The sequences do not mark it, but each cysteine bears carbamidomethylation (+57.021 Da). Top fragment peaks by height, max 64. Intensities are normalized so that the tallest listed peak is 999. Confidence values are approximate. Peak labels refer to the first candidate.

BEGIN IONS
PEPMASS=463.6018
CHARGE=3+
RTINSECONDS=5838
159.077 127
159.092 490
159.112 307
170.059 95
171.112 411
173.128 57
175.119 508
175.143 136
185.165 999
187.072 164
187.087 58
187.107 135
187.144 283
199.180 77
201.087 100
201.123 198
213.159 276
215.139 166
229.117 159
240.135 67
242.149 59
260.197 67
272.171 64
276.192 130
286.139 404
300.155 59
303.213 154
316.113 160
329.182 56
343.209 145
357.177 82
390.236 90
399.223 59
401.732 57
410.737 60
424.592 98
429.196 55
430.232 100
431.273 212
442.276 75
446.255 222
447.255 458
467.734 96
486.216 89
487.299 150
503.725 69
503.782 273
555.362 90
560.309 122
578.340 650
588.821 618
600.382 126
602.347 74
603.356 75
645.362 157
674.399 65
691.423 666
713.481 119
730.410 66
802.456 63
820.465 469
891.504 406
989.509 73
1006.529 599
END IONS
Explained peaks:
175.119: y(1) +R
303.213: y(2) +K
431.273: y(3) +Q
578.340: y(4) +F
691.423: y(5) +L
820.465: y(6) +E
410.737: y(6)++
891.504: y(7) +A
446.255: y(7)++
1006.529: y(8) +D
560.309: y(9)++ +L
588.821: y(10)++ +G
645.362: y(11)++ +L
213.159: b(2) +VL
674.399: y(5)-NH3
802.456: y(6)-H2O
401.732: y(6)-H2O++
989.509: y(8)-NH3
185.165: a(2)
159.077: internal DA-CO
171.112: internal LG
187.072: internal DA
201.087: internal AE
201.123: internal LD-CO
229.117: internal LD
286.139: internal GLD
300.155: internal LDA
316.113: internal DAE
357.177: internal GLDA
399.223: internal LGLD
429.196: internal LDAE
Best candidate: VLGLDAELFQKR
Probability: 99%
Mass error: +0.9 ppm | Explained intensity: 65% | Cleavages seen: 11 of 11 | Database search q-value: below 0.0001 | Source protein: DUF2326 domain-containing protein (SPO1235, Q5LU23) | Species: Ruegeria pomeroyi | Order not fixed by the main ion series: none

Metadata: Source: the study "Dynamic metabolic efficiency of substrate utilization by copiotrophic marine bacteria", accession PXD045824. Species in the dataset: Alteromonas macleodii and Ruegeria pomeroyi DSS-3. Experimental condition: strain: DSS-3; material: cells; medium: acetate. Digestion of the proteins employed trypsin. What were the spectra measured on? Orbitrap Fusion.